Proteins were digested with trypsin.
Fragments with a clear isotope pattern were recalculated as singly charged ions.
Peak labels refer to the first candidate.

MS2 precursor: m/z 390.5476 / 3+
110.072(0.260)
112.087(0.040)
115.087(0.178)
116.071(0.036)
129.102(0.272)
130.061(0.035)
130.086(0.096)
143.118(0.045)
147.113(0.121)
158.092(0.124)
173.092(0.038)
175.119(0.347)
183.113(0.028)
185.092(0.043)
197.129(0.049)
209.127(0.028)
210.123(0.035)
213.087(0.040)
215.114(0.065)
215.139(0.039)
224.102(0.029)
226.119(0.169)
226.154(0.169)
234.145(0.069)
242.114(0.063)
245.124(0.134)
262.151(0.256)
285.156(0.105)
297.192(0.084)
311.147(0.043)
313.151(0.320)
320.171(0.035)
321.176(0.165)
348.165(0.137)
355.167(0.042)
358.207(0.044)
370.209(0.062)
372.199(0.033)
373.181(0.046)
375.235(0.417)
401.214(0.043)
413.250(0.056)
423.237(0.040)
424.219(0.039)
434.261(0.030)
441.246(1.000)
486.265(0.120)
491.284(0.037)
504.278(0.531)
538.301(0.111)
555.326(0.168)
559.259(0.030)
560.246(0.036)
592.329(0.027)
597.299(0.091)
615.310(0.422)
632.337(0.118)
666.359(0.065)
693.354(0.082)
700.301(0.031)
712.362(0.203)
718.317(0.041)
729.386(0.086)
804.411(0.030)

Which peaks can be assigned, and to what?
175.119 y1 +R; 262.151 y2 +S; 375.235 y3 +L; 504.278 y4 +E; 632.337 y5 +Q; 729.386 y6 +P; 226.154 b2 +KP; 370.209 b4 +SG; 441.246 b5 +A; 538.301 b6 +P; 666.359 b7 +Q; 158.092 y1-NH3; 245.124 y2-NH3; 358.207 y3-NH3; 486.265 y4-H2O; 615.310 y5-NH3; 712.362 y6-NH3; 209.127 b2-NH3; 423.237 b5-H2O; 424.219 b5-NH3; 413.250 a5; 185.092 internal-PS; 224.102 internal-PSG-H2O; 226.119 internal-PQ; 242.114 internal-PSG; 313.151 internal-PSGA; 112.087 Imm-R-NH3

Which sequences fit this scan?
* KPSGAPQELSR	99%

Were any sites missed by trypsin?
No missed cleavages.

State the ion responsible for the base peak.
It is b5 at m/z 441.246: the first 5 residues (KPSGA), charge 1+.

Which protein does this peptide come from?
Targeting protein for Xklp2 (LOC118264619, A0A9R0EH65, Spodoptera frugiperda), residues 84 to 94.

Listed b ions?
b2, b4, b5, b6 and b7.